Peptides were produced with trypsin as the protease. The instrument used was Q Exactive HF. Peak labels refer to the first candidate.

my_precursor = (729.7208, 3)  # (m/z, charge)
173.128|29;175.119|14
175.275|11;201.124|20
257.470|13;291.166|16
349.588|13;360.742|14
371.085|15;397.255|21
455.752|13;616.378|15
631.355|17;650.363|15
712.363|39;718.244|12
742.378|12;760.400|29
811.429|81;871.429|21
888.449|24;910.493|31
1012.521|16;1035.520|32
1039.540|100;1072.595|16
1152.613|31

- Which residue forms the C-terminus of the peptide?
  K, lysine.

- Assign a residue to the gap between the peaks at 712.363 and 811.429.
  Observed 99.066, residue mass 99.068, matched to valine (V).

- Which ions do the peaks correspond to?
  y3 (397.255), y5 (631.355), y6 (760.400), y7 (888.449), y8 (1035.520), b6 (712.363), b7 (811.429), b8 (910.493), b8++ (455.752), b9 (1039.540), b10 (1152.613), y6-H2O (742.378), y7-NH3 (871.429), b17-NH3++ (1012.521)

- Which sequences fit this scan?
  ELRPSEVVELFQEAYHLK - 99%

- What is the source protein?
  2-isopropylmalate synthase (ASPBRDRAFT_39403, A0A1L9URD3), residues 429 to 446.

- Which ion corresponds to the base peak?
  Ion: b9. m/z: 1039.540. Corresponds to the first 9 residues (ELRPSEVVE), charge 1+.

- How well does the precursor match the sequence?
  The m/z calculates to 729.7197, so the error is +1.6 ppm.